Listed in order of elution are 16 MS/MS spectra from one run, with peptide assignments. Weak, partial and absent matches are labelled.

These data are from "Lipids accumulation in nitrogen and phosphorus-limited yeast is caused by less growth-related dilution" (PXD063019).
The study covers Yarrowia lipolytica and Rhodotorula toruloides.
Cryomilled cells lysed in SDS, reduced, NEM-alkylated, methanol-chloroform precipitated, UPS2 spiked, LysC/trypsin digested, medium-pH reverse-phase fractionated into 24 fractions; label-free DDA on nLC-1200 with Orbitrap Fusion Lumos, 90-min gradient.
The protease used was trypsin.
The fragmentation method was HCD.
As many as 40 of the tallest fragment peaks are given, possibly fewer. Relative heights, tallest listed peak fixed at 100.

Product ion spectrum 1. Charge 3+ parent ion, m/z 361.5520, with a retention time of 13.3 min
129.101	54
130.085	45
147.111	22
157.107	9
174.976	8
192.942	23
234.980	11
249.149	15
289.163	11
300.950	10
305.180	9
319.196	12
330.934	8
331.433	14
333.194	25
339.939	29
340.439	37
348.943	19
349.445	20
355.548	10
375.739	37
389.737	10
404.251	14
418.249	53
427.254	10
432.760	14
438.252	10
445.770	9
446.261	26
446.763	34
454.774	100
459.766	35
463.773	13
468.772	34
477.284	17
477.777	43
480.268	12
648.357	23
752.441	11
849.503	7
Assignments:
129.101  y1-H2O
130.085  y1-NH3
147.111  y1
249.149  b4^2
289.163  b5-NH3^2
305.180  y3
333.194  b6^2
355.548  p-H2O^3
389.737  b7^2
418.249  b8^2
454.774  y9-H2O^2
459.766  b9-H2O^2
463.773  y9^2
468.772  b9^2
480.268  b4-NH3
648.357  b6-NH3
Suggested sequence: RPSRPAIGTK
Assignment confidence: good, 95%
Mass error: -1.3 ppm
Share of listed intensity explained: 52%
Bond coverage: 6 of 9
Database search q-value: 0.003

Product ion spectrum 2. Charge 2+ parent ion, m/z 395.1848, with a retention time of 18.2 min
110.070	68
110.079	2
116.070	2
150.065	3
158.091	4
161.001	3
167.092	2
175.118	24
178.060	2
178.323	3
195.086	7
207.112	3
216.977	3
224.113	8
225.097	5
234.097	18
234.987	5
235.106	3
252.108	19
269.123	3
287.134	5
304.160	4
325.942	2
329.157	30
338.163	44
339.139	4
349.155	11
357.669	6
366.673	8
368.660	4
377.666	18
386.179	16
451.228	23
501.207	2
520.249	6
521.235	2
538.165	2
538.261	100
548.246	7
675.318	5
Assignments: none made
Suggested sequence: unidentified

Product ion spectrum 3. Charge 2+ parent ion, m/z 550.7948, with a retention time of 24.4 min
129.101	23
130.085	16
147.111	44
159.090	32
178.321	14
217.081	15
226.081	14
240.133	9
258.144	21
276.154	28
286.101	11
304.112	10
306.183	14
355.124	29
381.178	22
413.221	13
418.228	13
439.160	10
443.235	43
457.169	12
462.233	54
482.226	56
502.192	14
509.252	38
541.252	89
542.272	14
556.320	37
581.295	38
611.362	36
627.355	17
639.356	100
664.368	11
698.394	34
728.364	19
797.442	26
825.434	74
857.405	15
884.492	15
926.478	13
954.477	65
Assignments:
129.101  y1-H2O
130.085  y1-NH3
147.111  y1
159.090  immonium W
258.144  y2-H2O
276.154  y2
413.221  b7^2
443.235  b4
462.233  y3
611.362  a6
639.356  b6
797.442  a7
825.434  b7
926.478  y8-H2O
954.477  b8
Suggested sequence: RTANPVWEK
Assignment confidence: fair, 80%

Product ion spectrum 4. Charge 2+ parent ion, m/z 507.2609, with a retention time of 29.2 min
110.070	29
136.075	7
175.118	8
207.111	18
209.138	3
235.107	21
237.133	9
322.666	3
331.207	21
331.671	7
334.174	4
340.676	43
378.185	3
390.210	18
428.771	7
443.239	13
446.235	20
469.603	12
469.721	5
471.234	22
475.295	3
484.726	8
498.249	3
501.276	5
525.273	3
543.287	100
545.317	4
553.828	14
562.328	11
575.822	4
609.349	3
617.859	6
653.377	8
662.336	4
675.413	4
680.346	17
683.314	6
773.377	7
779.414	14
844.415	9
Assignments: none made
Suggested sequence: no peptide assigned

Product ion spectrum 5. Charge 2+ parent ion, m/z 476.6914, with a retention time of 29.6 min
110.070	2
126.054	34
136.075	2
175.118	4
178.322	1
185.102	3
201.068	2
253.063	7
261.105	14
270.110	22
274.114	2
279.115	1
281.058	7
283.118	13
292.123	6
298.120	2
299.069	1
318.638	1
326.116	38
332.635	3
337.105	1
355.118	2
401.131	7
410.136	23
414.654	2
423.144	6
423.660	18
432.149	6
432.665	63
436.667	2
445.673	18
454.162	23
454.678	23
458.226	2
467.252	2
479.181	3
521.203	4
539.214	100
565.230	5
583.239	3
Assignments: none made
Suggested sequence: no confident match

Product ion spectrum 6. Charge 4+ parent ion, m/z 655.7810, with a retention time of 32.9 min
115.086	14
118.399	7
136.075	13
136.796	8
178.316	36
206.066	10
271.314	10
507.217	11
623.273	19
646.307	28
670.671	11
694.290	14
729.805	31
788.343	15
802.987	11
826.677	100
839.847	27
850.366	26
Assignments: none made
Suggested sequence: no reliable match

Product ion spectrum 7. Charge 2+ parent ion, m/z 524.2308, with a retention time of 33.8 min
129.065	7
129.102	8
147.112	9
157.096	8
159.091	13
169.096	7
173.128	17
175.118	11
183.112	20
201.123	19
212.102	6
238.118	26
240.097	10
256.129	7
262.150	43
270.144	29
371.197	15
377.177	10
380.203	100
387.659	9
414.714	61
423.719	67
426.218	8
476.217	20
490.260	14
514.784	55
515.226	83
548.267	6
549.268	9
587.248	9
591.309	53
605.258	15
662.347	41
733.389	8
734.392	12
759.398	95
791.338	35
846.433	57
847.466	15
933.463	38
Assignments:
129.102  y1-H2O
147.112  y1
159.091  immonium W
240.097  b2-NH3
387.659  y5-NH3^2
476.217  y3
515.226  p-H2O^2
587.248  y4-H2O
605.258  y4
791.338  y5
Suggested sequence: QQWEC[+125.0477]TK
Assignment confidence: fair, 80%

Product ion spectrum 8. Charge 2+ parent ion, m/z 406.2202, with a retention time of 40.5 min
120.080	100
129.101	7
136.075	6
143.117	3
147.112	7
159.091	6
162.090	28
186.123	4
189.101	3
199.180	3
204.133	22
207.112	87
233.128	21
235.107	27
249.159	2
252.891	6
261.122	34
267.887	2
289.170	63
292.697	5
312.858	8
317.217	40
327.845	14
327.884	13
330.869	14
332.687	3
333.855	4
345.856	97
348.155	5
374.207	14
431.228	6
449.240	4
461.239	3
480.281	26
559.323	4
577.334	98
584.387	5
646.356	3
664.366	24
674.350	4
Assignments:
120.080  immonium F
129.101  y1-H2O
136.075  immonium Y
147.112  y1
186.123  y2-H2O
204.133  y2
207.112  a2
233.128  int PY-CO
235.107  b2
261.122  int PY
289.170  y5^2
317.217  y3
332.687  y6^2
348.155  int SPY
374.207  int PYL
431.228  int PYLG
461.239  int SPYL
480.281  y4
577.334  y5
646.356  y6-H2O
664.366  y6
Suggested sequence: FSPYLGK
Assignment confidence: firm, 98%
Mass error: -2.1 ppm
Share of listed intensity explained: 73%
Bond coverage: 6 of 6
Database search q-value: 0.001

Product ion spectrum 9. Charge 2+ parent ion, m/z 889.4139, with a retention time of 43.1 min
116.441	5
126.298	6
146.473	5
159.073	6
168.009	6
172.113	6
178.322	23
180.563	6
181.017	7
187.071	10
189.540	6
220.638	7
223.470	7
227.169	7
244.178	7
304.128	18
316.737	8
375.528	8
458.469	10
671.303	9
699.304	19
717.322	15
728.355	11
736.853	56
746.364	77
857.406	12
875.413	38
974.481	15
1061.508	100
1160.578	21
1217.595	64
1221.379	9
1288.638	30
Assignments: none made
Suggested sequence: unidentified

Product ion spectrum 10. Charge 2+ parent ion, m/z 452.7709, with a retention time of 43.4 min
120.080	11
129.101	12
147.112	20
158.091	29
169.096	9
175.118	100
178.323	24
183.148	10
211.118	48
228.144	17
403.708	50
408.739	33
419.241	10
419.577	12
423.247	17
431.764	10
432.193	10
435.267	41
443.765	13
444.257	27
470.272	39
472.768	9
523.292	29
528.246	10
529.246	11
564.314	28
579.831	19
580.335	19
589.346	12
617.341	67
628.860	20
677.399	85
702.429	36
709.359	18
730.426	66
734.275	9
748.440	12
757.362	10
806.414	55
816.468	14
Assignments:
120.080  immonium F
158.091  y1-NH3
175.118  y1
211.118  b2-NH3
228.144  b2
408.739  y6-NH3^2
435.267  y3
443.765  p-H2O^2
444.257  p-NH3^2
470.272  b4
564.314  y4
589.346  a5
617.341  b5
677.399  y5
702.429  a6
730.426  b6
816.468  y6-NH3
Suggested sequence: ARLEFLR
Assignment confidence: fair, 80%

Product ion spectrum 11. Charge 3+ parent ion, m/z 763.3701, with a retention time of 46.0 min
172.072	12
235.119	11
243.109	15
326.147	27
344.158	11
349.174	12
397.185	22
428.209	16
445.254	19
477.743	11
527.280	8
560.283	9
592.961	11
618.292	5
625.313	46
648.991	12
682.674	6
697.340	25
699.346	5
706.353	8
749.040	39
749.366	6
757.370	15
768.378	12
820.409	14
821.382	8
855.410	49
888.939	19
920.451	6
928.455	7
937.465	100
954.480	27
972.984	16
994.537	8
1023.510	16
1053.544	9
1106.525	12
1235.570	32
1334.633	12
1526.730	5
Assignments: none made
Suggested sequence: no reliable match

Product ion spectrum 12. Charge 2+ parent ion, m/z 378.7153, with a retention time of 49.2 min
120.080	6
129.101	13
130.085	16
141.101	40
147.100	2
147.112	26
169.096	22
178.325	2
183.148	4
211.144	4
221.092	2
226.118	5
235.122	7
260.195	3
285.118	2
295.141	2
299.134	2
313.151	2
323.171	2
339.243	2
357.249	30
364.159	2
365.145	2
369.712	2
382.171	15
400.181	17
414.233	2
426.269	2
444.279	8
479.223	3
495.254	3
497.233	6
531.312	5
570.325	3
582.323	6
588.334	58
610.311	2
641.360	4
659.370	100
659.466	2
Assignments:
129.101  y1-H2O
130.085  y1-NH3
141.101  a2
147.112  y1
169.096  b2
183.148  int PL-CO
211.144  int PL
226.118  b3
260.195  y2
295.141  b4-H2O
313.151  b4
357.249  y3
369.712  p-H2O^2
382.171  b5-H2O
400.181  b5
426.269  y4-H2O
444.279  y4
479.223  b6-H2O
497.233  b6
531.312  y5
570.325  y6-H2O
582.323  a7
588.334  y6
610.311  b7
Suggested sequence: APGSSPLK
Assignment confidence: fair, 65%
Alternative assignments: AGPSSPLK [speculative, 5%]
The order of two neighbouring residues is in doubt.

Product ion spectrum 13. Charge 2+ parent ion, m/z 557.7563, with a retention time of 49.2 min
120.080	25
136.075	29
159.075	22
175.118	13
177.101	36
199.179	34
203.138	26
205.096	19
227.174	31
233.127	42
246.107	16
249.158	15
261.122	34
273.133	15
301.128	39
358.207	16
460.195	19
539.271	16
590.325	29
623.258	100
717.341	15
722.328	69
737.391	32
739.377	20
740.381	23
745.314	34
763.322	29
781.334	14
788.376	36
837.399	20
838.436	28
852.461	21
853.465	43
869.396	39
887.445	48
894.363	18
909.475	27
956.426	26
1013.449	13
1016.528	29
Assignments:
136.075  immonium Y
203.138  y2
763.322  b8-H2O
781.334  b8
894.363  b9-H2O
Suggested sequence: YEAASASTMIA
Assignment confidence: tentative, 60%
Further peaks fit a co-eluting peptide: GFATFSQTVR/2 at m/z 557.29, with y1 175.118, b2 205.096, y5 590.325, y6 737.391, y7 838.436, y8 909.475

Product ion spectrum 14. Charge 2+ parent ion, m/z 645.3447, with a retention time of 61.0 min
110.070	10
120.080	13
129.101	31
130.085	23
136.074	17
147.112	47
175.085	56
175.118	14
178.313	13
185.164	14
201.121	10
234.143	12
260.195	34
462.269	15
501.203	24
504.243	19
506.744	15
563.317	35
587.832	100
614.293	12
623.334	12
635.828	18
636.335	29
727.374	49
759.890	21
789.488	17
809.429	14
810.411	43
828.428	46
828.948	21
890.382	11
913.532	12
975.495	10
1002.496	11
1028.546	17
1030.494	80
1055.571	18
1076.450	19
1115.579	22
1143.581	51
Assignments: none made
Suggested sequence: no reliable match

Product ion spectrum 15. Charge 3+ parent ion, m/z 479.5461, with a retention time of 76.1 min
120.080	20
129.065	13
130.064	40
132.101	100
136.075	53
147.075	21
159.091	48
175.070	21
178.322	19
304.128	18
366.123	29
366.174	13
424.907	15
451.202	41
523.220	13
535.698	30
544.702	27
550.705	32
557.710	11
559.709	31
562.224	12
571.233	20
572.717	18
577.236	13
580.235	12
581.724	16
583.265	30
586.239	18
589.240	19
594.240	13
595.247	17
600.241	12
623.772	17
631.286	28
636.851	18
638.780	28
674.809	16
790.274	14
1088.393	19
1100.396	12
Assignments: none made
Suggested sequence: unassigned

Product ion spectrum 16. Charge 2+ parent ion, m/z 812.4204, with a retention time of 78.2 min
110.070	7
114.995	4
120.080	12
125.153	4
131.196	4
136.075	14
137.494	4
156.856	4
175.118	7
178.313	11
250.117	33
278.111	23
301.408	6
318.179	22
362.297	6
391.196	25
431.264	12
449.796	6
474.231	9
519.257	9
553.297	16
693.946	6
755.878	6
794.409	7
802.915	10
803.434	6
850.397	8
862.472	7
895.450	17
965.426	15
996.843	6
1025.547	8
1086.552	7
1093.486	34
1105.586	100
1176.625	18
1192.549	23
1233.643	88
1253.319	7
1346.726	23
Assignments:
120.080  immonium F
136.075  immonium Y
175.118  y1
250.117  a2
278.111  b2
391.196  b3
519.257  b5
553.297  y9^2
794.409  y6
895.450  y7
1105.586  y9
1176.625  y10
1233.643  y11
1346.726  y12
Suggested sequence: NYIGAPLTEELTFR
Assignment confidence: firm, 99%
Mass error: -2.6 ppm
Share of listed intensity explained: 62%
Bond coverage: 7 of 13
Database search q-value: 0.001
From protein: intramembrane prenyl-peptidase Rce1 (FGENESH: predicted gene_18.112, A0A0K3CSU1)
Taxon: Rhodotorula toruloides